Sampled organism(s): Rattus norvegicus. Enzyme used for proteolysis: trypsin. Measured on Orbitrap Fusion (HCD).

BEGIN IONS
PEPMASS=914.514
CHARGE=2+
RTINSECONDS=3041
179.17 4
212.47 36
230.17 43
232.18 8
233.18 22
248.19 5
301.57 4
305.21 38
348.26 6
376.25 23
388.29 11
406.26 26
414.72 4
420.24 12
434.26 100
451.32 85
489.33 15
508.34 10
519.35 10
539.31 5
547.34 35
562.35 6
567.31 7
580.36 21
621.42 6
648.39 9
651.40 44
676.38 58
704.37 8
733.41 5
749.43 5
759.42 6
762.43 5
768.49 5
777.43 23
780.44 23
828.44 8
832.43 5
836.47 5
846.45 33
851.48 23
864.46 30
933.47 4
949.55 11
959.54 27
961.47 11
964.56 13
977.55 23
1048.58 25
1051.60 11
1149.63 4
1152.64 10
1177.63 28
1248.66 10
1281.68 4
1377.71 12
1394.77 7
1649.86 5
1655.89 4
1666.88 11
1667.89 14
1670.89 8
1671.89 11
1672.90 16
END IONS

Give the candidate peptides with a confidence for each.
(tmtpro)-ELETSLAEAEK(tmtpro), 99%

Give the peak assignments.
434.26 = b_1; 451.32 = y_1; 676.38 = b_3; 651.40 = y_3; 305.21 = cleaved tag; 547.34 = b_2; 846.45 = b_5-H2O; 864.46 = b_5; 1177.63 = b_8; 959.54 = b_6-H2O; 406.26 = a_1; 1048.58 = b_7; 777.43 = b_4; 977.55 = b_6; 851.48 = y_5; 780.44 = y_4; 580.36 = y_2; 964.56 = y_6; 1377.71 = b_10; 1051.60 = y_7; 949.55 = a_6; 1248.66 = b_9; 1152.64 = y_8; 519.35 = a_2; 648.39 = a_3; 1394.77 = y_10; 562.35 = y_2-H2O; 759.42 = b_4-H2O; 749.43 = a_4; 836.47 = a_5; 762.43 = y_4-H2O; 1281.68 = y_9; 1149.63 = a_8

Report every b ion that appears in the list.
b1, b2, b3, b4, b5, b6, b7, b8, b9 and b10.

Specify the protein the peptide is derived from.
Golgin B1 (Golgb1, G3V6A8), residues 760 to 770.

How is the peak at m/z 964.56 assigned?
m/z: 964.56 | Ion: y_6 | Description: the last 6 residues (LAEAEK), charge 1+